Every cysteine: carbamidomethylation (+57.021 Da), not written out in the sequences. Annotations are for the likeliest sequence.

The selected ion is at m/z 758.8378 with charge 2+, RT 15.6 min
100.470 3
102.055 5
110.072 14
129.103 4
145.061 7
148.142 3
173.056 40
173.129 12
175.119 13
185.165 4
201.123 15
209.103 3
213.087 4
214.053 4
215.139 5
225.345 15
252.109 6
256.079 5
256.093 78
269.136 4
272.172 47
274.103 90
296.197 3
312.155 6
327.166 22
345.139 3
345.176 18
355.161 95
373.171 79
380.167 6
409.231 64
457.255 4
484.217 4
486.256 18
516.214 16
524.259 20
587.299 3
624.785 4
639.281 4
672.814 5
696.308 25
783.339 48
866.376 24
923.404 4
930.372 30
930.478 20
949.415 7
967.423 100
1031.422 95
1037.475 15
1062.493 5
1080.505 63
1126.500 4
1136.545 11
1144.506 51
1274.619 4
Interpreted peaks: 102.055: immonium E, 110.072: immonium H, 145.061: a1, 173.056: b1, 173.129: TV-CO internal, 175.119: y1, 201.123: TV internal, 215.139: IT internal, 256.093: b2-H2O, 272.172: y2, 274.103: b2, 345.176: a3, 355.161: b3-H2O, 373.171: b3, 409.231: y3, 484.217: y9-CH4SO^2+, 486.256: b4, 516.214: y9^2+, 524.259: y4, 587.299: b5, 639.281: y5, 672.814: y12^2+, 696.308: y6, 783.339: y7, 866.376: y8-CH4SO, 930.372: y8, 967.423: y9-CH4SO, 1031.422: y9, 1080.505: y10-CH4SO, 1126.500: y10-H2O, 1144.506: y10
Putative peptide: (+43.01)-ETVITM(+15.99)SGDDHPR
Confidence: good, 90%
Mods: carbamylation on the N-terminus and oxidation on M6 | Mass error: -0.9 ppm | Matched intensity: 87% | Backbone bonds with an ion: 12 of 12 | Protein match: Prolow-density lipoprotein receptor-related protein 1 (Lrp1, Q91ZX7) | Organism: Mus musculus | Neutral mass: 1515.661 Da

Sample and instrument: Sample source (organism): Mus musculus. Sample details: strain: NIH3T3; material: cell lysate; extract: biotinylated 20(S)-hydroxycholesterol probe pulldown. Digest: trypsin. Fragmentation was carried out by HCD.